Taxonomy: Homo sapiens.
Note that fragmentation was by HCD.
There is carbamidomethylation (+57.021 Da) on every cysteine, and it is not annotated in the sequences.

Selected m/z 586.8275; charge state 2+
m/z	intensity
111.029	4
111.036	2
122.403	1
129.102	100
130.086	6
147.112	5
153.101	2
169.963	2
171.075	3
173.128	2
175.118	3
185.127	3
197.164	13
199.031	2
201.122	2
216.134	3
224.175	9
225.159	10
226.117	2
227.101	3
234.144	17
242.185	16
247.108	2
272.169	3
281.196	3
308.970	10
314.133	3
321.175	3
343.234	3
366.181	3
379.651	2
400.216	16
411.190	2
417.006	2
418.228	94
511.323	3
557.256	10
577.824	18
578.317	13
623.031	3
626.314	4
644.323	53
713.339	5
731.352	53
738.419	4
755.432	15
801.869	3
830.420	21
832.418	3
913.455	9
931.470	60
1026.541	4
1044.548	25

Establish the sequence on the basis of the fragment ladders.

In neutral form, the 2+ precursor at m/z 586.8275 has a mass of 1171.640 Da.

y series, C-terminal end first, starting from the mass of water plus a proton (19.018):
y1 147.112: +128.094 = K
y2 234.144: +87.032 = S
y3 321.175: +87.031 = S
y4 418.228: +97.053 = P
y6 644.323: +226.095 = a gap that fits E + P (order open)
y7 731.352: +87.029 = S
y8 830.420: +99.068 = V
y9 931.470: +101.050 = T
y10 1044.548: +113.078 = L/I
From the final y ion to the whole peptide (MH+): 128.10 = K

b series, N-terminal end first, starting from the mass of a proton (1.007):
b2 242.185: +241.178 = a gap that fits K + L/I (order open)
b3 343.234: +101.049 = T
b 755.432: +412.198 = an unassigned stretch
b 1026.541: +271.109 = a gap that fits D + R (order open)
(MH+ - H2O) less the final b ion: 128.10 = K

The steps fix KLTVS{226.095}PSSK, where a mass stands for residues that they leave open. Leu and Ile weigh the same, so both are written L.

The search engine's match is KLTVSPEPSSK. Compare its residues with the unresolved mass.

226.095 = PE (calculated 226.095)
The peptide's calculated mass is 1171.645 Da.

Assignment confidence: 0.99
Peak labels:
y1-H2O	129.102
y1-NH3	130.086
y1	147.112
int TV-CO	173.128
int TV	201.122
y2-H2O	216.134
b2-H2O	224.175
b2-NH3	225.159
int PE	227.101
y2	234.144
b2	242.185
int SPE	314.133
y3	321.175
b3	343.234
y7++	366.181
y4-H2O	400.216
y4	418.228
b5-H2O	511.323
precursor-H2O++	577.824
precursor-NH3++	578.317
y6-H2O	626.314
y6	644.323
y7-H2O	713.339
y7	731.352
b7	755.432
y8	830.420
y9-H2O	913.455
y9	931.470
b10	1026.541
y10	1044.548